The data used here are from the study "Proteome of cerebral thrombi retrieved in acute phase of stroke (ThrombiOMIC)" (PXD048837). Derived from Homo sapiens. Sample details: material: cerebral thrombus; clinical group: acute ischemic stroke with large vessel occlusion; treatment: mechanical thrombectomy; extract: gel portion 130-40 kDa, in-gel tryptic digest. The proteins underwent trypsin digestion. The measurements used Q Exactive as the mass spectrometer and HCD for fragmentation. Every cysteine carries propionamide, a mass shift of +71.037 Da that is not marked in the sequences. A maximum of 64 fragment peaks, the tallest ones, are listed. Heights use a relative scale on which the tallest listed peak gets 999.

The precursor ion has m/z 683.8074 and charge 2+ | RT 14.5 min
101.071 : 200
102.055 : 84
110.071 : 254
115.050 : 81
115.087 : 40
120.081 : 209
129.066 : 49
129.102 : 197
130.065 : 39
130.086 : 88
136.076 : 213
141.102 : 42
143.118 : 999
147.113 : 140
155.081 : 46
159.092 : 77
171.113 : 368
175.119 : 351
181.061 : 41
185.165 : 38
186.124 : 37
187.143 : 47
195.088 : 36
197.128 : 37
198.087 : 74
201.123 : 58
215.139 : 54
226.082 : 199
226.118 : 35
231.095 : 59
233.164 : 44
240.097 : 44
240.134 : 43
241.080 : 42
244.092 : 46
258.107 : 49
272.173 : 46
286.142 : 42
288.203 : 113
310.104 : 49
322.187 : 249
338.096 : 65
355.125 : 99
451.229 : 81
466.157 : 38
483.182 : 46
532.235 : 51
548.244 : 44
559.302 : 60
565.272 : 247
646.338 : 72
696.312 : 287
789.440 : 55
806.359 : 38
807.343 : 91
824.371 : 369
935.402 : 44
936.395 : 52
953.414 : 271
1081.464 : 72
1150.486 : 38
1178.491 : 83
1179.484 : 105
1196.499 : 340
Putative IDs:
#1 GIS(fo)QEQMNEFR, probability 90%
Molecular formula: C56H87N17O21S
Calculated mass: 1365.5983 Da
Precursor error: +1.4 ppm
Explained intensity: 66%
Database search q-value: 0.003
Protein: Alpha-actinin-1 (ACTN1, P12814)
Protein positions: 742-752
Organism: Homo sapiens
Observed mass: 1365.600 Da
Residues whose order the peaks leave open: G1-I2
Identified fragments: 175.119 is y1; 322.187 is y2; 451.229 is y3; 565.272 is y4; 696.312 is y5; 824.371 is y6; 953.414 is y7; 1081.464 is y8; 1196.499 is y9; 171.113 is b2; 286.142 is b3; 548.244 is y4-17; 806.359 is y6-18; 807.343 is y6-17; 935.402 is y7-18; 936.395 is y7-17; 532.235 is y8-18^2+; 1178.491 is y9-18; 143.118 is a2; 226.082 is S(fo)Q-18 internal; 240.097 is QE-18 internal; 244.092 is S(fo)Q internal; 258.107 is QE internal; 101.071 is Q immonium; 102.055 is E immonium; 120.081 is F immonium; 1179.484 is y9-18 13C